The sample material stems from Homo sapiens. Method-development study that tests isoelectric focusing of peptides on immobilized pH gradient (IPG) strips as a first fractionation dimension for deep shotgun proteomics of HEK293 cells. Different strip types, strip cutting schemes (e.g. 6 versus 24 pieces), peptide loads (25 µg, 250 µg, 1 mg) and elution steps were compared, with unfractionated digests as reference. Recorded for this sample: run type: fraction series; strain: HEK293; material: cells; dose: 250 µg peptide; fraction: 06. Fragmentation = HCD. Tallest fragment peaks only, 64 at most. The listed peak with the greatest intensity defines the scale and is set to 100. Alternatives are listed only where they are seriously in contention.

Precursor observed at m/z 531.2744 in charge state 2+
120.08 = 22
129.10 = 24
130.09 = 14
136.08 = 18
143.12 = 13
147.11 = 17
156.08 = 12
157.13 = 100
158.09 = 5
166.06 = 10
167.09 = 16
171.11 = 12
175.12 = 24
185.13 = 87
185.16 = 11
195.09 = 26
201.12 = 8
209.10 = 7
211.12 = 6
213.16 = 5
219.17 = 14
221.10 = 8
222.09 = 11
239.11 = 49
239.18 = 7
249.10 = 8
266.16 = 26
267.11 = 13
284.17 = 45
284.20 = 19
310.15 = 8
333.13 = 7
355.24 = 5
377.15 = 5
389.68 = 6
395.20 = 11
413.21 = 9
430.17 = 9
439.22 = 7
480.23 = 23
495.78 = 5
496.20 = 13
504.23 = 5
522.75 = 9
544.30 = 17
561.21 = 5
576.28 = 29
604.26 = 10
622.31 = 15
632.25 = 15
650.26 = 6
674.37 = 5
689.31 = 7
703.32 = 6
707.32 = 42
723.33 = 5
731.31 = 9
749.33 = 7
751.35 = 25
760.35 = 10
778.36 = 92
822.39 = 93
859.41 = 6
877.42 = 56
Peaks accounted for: 129.10 (y(1)-H2O), 130.09 (y(1)-NH3), 136.08 (Imm-Y), 143.12 (int(VA-CO)), 147.11 (y(1)), 157.13 (a(2)), 171.11 (int(VA)), 185.13 (b(2)), 185.16 (int(LV-CO)), 213.16 (int(LV)), 249.10 (int(EH-H2O)), 266.16 (y(2)-H2O), 267.11 (int(EH)), 284.17 (y(2)), 284.20 (b(3)), 355.24 (b(4)), 389.68 (y(6)(2+)), 395.20 (y(3)-H2O), 413.21 (y(3)), 430.17 (int(YEH)), 439.22 (y(7)(2+)), 561.21 (int(MYEH)), 576.28 (y(4)), 689.31 (y(5)-H2O), 707.32 (y(5)), 760.35 (y(6)-H2O), 778.36 (y(6)), 859.41 (y(7)-H2O), 877.42 (y(7))
Match: ALVAMYEHK
Probability: 99%
Calculated monoisotopic mass: 1060.5376 Da
Matched intensity: 58%
Cleavages seen: 7 of 8
From protein: Glucose-6-phosphate isomerase (GPI, P06744)
Species: Homo sapiens
Likely co-fragmented peptide: THAENWFR (2+), giving 175.12 (y(1)), 239.11 (b(2)), 310.15 (b(3)), 622.31 (y(4)), 751.35 (y(5)), 822.39 (y(6))